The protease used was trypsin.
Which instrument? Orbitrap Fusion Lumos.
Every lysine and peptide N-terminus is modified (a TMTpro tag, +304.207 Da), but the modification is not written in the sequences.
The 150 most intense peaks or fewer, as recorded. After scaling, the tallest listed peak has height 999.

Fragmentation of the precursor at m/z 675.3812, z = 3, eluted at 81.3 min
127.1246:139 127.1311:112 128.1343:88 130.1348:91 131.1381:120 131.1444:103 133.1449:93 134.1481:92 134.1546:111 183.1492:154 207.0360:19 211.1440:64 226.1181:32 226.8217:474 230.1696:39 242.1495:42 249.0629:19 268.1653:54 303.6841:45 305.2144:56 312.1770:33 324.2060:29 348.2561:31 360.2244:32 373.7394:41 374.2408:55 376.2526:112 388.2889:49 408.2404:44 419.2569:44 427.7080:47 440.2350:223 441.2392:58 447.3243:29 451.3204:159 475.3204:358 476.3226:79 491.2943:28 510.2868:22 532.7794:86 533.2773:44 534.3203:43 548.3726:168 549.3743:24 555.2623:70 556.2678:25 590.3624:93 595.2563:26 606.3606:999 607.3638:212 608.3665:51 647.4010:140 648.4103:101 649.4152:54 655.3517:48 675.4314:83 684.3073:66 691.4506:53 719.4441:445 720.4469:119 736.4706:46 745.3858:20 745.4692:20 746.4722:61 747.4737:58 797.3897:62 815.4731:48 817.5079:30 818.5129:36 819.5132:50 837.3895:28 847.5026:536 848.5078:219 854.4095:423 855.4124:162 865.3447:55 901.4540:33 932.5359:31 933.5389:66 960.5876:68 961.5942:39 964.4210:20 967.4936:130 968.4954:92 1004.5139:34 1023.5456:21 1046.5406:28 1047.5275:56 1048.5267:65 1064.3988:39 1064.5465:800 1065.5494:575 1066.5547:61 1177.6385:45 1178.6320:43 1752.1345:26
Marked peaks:
| m/z | ion |
|---|---|
| 127.1246 | reporter ion |
| 127.1311 | reporter ion |
| 128.1343 | reporter ion |
| 130.1348 | reporter ion |
| 131.1381 | reporter ion |
| 131.1444 | reporter ion |
| 133.1449 | reporter ion |
| 134.1481 | reporter ion |
| 134.1546 | reporter ion |
| 183.1492 | int(IP-CO) |
| 211.1440 | int(IP) |
| 242.1495 | int(IQ) |
| 268.1653 | int(PIG) |
| 305.2144 | cleaved tag |
| 312.1770 | y2 |
| 348.2561 | a1 |
| 376.2526 | b1 |
| 427.7080 | y7++ |
| 440.2350 | y3 |
| 441.2392 | y3 iso1 |
| 447.3243 | a2 |
| 475.3204 | b2 |
| 476.3226 | b2 iso1 |
| 532.7794 | y9++ |
| 533.2773 | y9++ iso1 |
| 555.2623 | y4 |
| 556.2678 | y4 iso1 |
| 606.3606 | b3 |
| 607.3638 | b3 iso1 |
| 608.3665 | b3 iso2 |
| 684.3073 | y5 |
| 691.4506 | a4 |
| 719.4441 | b4 |
| 720.4469 | b4 iso1 |
| 797.3897 | y6 |
| 819.5132 | a5 |
| 837.3895 | y7-NH3 |
| 847.5026 | b5 |
| 848.5078 | b5 iso1 |
| 854.4095 | y7 |
| 855.4124 | y7 iso1 |
| 960.5876 | b6 |
| 961.5942 | b6 iso1 |
| 967.4936 | y8 |
| 968.4954 | y8 iso1 |
| 1046.5406 | y9-H2O |
| 1047.5275 | y9-NH3 |
| 1048.5267 | y9-NH3 iso1 |
| 1064.5465 | y9 |
| 1065.5494 | y9 iso1 |
| 1066.5547 | y9 iso2 |
| 1177.6385 | y10 |
| 1178.6320 | y10 iso1 |
First choice: AVMIQIPIGLEDQHR
Match probability: 0.99
Modifications: only the fixed ones
Chemical formula: C83[13C]7H151N23[15N]2O25S
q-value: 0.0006
Protein match: Elongation factor G 2 (fusA2, Q6MP77)
Residues: 162-176
Order not shown by the fragments: H14-R15